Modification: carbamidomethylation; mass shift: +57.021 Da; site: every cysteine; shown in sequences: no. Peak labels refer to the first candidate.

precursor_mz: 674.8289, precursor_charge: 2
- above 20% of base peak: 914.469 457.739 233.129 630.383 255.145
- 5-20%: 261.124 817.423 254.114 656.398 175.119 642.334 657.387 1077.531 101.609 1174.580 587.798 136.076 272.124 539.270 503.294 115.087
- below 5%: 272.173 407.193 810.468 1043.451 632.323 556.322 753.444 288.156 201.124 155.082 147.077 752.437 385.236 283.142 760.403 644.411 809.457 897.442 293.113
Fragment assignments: 175.119 y1 | 503.294 y4 | 760.403 y6 | 817.423 y7 | 914.469 y8 | 457.739 y8²⁺ | 1077.531 y9 | 539.270 y9²⁺ | 1174.580 y10 | 587.798 y10²⁺ | 272.124 b3 | 897.442 y8-NH3 | 254.114 b3-H2O | 147.077 a2 | 155.082 int(PG) | 201.124 int(SL) | 233.129 int(PY-CO) | 261.124 int(PY) | 283.142 int(PGQ) | 136.076 immonium Y
Best hit: SSPYPGQESLQR
Posterior probability: 0.99
Formula: C57H89N17O21
Mass error: +1.0 ppm
Cleavages seen: 7 of 11
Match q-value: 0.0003
Neutral mass: 1347.643 Da

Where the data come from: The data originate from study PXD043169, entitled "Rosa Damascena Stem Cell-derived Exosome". The sample derives from Rosa x damascena. Proteomic profiling of exosomes derived from Rosa damascena stem cells. Exosome proteins were separated by SDS-PAGE and the gel was cut into molecular-weight fractions that were digested and analysed by LC-MS/MS. Experimental condition: material: stem cell-derived exosome; extract: SDS-PAGE in-gel tryptic digest. For digestion, trypsin was used. The instrument was Q Exactive.